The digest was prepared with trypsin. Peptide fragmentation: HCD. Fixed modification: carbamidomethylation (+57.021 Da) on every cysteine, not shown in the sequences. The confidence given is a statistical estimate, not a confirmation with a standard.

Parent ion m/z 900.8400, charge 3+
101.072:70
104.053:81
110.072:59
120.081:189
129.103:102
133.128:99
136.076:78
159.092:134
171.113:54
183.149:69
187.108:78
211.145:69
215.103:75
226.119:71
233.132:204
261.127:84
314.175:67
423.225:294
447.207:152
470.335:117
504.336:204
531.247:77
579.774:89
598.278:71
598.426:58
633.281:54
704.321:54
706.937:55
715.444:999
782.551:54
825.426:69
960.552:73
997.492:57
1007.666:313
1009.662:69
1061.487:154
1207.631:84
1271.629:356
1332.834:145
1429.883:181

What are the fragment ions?
y4 470.335
y5 598.426
y7 782.551
y9 1007.666
y9++ 504.336
y12 1332.834
y13 1429.883
y13++ 715.444
b2 261.127
b3 447.207
b4 633.281
b5 704.321
b8 1061.487
b8++ 531.247
b9++ 579.774
b10 1271.629
y1-H2O 129.103
y13-NH3++ 706.937
b8-CH4SO 997.492
b10-CH4SO 1207.631
a2 233.132
internal PL-CO 183.149
internal PL 211.145
internal PQ 226.119
internal DPLP 423.225
imm Q 101.072
imm M 104.053
imm W 159.092

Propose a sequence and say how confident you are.
1) M[Oxidation]IWWANKDPLPPLDPQAIKPILK	99%

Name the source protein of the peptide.
Stalled ribosome sensor GCN1 (GCN1, Q92616), residues 2573 to 2595.

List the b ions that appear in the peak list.
b2, b3, b4, b5, b8, b9 and b10.

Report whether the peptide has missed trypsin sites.
Cleavage did not occur after K7; the total is 1.